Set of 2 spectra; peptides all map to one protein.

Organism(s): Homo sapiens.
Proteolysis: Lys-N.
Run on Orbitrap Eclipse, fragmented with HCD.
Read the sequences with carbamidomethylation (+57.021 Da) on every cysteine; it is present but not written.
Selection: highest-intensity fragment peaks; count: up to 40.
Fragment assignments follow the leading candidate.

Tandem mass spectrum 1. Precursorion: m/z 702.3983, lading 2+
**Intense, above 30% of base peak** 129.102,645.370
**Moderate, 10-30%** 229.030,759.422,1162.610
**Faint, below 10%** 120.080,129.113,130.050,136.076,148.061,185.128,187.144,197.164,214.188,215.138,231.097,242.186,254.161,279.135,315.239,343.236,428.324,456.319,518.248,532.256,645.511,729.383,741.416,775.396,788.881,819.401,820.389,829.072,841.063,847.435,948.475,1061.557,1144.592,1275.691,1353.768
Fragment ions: y5 at 645.370 | y10 at 1162.610 | b7 at 759.422 | y8 at 948.475 | y9 at 1061.557 | int(IT-28) at 187.144 | Y immonium at 136.076 | y11 at 1275.691 | b7-18 at 741.416 | int(IT) at 215.138 | b2 at 242.186 | b3 at 343.236 | y7 at 847.435 | a4 at 428.324 | R immonium at 129.113 | y2 at 279.135 | y10-18 at 1144.592 | int(PR) at 254.161 | a2 at 214.188 | a3 at 315.239 | b4 at 456.319
Possible peptides:
#1 KITLTSDPRLPY: 0.99

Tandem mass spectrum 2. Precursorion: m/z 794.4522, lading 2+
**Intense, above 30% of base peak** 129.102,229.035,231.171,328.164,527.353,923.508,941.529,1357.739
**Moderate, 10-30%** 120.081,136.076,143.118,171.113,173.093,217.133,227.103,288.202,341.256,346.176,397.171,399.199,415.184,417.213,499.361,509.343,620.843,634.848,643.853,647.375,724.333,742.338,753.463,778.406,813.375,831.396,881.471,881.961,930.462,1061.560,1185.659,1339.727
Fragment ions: b9 at 941.529 | b5 at 527.353 | int(TPF-18) at 328.164 | b13 at 1357.739 | y2 at 231.171 | b9-18 at 923.508 | int(TPF) at 346.176 | F immonium at 120.081 | b5-18 at 509.343 | int(PEST) at 415.184 | int(PFTA) at 417.213 | y6 at 647.375 | b11 at 1185.659 | int(PE) at 227.103 | a5 at 499.361 | int(AV) at 171.113 | y10 at 1061.560 | b13-18 at 1339.727 | b12^2+ at 643.853 | int(AV-28) at 143.118 | b3 at 341.256 | b12-18^2+ at 634.848 | b7 at 753.463 | int(TA) at 173.093
Possible peptides:
#1 KVLSVPESTPFTAVL: 0.99

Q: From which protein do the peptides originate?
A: Ubiquitin-fold modifier 1 (UFM1, P61960).

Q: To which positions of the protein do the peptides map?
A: KITLTSDPRLPY (7-18), KVLSVPESTPFTAVL (19-33).

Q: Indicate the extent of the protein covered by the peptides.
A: Residue count: 27 covered of 85 total (32%).